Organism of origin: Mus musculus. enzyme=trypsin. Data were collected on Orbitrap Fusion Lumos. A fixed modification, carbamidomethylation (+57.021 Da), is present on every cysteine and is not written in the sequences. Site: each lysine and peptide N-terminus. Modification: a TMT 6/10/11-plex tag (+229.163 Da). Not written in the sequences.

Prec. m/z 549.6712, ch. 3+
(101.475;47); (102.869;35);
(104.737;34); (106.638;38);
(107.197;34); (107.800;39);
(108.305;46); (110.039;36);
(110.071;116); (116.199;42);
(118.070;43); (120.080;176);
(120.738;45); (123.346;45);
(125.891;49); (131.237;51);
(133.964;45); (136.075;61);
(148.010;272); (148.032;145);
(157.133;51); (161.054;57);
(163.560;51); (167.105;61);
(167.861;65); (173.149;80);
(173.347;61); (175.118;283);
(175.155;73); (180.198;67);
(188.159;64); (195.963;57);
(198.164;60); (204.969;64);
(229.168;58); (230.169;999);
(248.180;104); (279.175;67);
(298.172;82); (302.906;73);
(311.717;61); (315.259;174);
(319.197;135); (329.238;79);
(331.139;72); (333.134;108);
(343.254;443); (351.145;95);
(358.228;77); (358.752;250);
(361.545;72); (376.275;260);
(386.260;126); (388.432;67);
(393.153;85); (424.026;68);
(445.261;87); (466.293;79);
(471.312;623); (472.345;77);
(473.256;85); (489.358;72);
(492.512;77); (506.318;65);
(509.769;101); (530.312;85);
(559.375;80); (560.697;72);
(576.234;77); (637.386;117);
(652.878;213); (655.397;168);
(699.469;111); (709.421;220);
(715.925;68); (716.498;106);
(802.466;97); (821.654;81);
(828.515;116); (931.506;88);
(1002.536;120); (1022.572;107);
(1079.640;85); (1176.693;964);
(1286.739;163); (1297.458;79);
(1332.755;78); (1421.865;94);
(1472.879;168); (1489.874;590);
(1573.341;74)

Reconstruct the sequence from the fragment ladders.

The precursor's neutral mass is 1645.992 Da, given m/z 549.6712 and charge 3+.

y series, read from the C-terminus, starting from water plus a proton (19.018):
y1 175.118: +156.100 = R
y(n) 716.498: +541.380 = a stretch that the mass alone does not identify
y(n) 1079.640: +363.142 = a stretch that the mass alone does not identify
y(n) 1176.693: +97.053 = P
Difference between MH+ and the last y ion: 470.31 = a gap consistent with L/I + Q, after taking off the terminal +229.16

Starting from a proton (1.007), the b series reads from the N-terminus:
b1 343.254: +342.247 = L/I with the terminal +229.16
b2 471.312: +128.058 = Q
b4 655.397: +184.085 = a gap consistent with P + S
b5 802.466: +147.069 = F
b6 931.506: +129.040 = E
b7 1002.536: +71.030 = A
b9 1472.879: +470.343 = a gap consistent with K(+229.16) + L/I
How far from the last b ion to MH+ minus water? 156.11 = R

Joining the ladders at b 655.397 and y 1079.640: 87.03 = S

Together the steps give LQPSFEA[gap 470.343]R, with each open stretch written as its mass. Read L as L or I.

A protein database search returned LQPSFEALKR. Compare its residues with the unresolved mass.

LK(tmt) weighs 470.342, for the gap of 470.343.
Calculated mass 1645.992 Da; observed 1645.992 Da.

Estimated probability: 99%
Assigned peaks:
* 230.17 = intact tag
* 1176.69 = y8
* 471.31 = b2
* 343.25 = b1
* 175.12 = y1
* 358.75 = y4^2
* 652.88 = y9^2
* 120.08 = imm F
* 315.26 = a1
* 1472.88 = b9
* 655.40 = b4
* 1286.74 = y9-H2O
* 1002.54 = b7
* 637.39 = b4-H2O
* 828.52 = y5-NH3
* 699.47 = y4-NH3
* 716.50 = y4
* 802.47 = b5
* 931.51 = b6
* 1079.64 = y7